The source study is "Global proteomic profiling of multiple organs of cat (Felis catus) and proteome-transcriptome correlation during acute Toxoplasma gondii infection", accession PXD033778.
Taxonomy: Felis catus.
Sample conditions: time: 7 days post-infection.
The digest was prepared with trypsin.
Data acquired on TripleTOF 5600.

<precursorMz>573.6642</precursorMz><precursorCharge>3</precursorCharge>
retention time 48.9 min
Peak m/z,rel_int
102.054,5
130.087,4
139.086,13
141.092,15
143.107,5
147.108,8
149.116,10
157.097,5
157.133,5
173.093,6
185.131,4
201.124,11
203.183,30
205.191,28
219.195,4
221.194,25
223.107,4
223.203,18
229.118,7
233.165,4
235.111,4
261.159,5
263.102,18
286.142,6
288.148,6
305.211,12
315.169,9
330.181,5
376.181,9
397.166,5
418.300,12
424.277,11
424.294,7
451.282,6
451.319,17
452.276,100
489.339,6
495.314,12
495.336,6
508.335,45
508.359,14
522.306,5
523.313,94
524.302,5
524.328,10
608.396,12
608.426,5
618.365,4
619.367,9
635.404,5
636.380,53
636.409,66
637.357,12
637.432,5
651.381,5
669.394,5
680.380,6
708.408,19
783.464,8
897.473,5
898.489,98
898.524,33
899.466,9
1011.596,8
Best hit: (+304.21)-FALFDLAEGK(+304.21) - 0.99
Modified residues: an iTRAQ 8-plex tag on the N-terminus and an iTRAQ 8-plex tag on K10
Calculated mass: 1717.9864 Da
Error: -9.1 ppm
Intensity explained: 49%
Bonds covered: 7 of 9
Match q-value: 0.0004
Precursor neutral mass: 1717.971 Da
Residues the ladder does not order: L3-F4, A7-E8
Identified fragments: y1 at 451.319 | y2 at 508.335 | y4 at 708.408 | b1 at 452.276 | b2 at 523.313 | b4 at 783.464 | b5 at 898.489 | y3-H2O at 619.367 | a1 at 424.277 | a2 at 495.314 | a3 at 608.396 | internal-DL-CO at 201.124 | internal-DL at 229.118 | internal-LF-CO at 233.165 | internal-LF at 261.159 | internal-FD at 263.102 | internal-LFD at 376.181 | imm. E at 102.054 | tag ion at 305.211